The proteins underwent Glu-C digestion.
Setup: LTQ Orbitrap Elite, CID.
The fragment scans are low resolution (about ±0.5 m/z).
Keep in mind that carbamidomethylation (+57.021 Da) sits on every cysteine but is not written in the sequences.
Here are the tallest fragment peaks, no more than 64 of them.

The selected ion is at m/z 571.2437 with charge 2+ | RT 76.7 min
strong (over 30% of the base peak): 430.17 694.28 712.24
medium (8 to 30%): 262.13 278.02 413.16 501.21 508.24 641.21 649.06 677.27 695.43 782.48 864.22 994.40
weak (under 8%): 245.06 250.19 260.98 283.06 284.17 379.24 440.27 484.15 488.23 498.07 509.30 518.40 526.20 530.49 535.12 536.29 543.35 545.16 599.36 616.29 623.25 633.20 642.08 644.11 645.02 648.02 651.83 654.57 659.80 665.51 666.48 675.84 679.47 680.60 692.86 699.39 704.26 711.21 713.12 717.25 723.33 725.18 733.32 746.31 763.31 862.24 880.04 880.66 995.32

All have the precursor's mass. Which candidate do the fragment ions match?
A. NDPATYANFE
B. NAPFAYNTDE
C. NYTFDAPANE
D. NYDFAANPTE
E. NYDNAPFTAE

C

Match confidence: 0.99
Marked peaks: y2-NH3 = 245.06 | a2 = 250.19 | b2-NH3 = 260.98 | y2 = 262.13 | b2 = 278.02 | b3 = 379.24 | y4-NH3 = 413.16 | y4 = 430.17 | y5-NH3 = 484.15 | y5 = 501.21 | b4-H2O = 508.24 | b4 = 526.20 | y6 = 616.29 | b5-H2O = 623.25 | b5 = 641.21 | b5 isotope = 642.08 | b6-H2O = 694.28 | b6 = 712.24 | b6 isotope = 713.12 | y7-NH3 = 746.31 | y7 = 763.31 | y8 = 864.22 | b9 = 994.40 | b9 isotope = 995.32